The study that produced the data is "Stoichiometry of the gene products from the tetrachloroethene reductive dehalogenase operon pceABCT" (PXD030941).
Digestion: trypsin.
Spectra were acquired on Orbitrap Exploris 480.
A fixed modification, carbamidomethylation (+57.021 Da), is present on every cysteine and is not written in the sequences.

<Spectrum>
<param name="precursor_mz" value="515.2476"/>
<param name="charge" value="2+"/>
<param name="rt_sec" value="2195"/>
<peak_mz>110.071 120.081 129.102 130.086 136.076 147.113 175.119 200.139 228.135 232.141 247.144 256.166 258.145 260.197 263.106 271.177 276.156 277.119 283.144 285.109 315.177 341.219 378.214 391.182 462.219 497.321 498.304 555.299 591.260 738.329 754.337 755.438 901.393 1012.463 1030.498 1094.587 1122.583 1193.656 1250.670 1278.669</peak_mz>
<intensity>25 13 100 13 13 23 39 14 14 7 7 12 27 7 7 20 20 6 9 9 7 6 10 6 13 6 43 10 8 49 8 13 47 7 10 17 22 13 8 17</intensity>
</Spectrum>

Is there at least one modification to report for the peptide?
None.

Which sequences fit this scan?
KYFEADEK
Estimated probability: 99%
Other candidates: n/a

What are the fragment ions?
120.08 -> imm. F, 129.10 -> y1-H2O, 130.09 -> y1-NH3, 136.08 -> imm. Y, 147.11 -> y1, 258.15 -> y2-H2O, 276.16 -> y2, 391.18 -> y3, 462.22 -> y4, 591.26 -> y5, 738.33 -> y6, 754.34 -> b6, 901.39 -> y7

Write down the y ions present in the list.
y1, y2, y3, y4, y5, y6 and y7.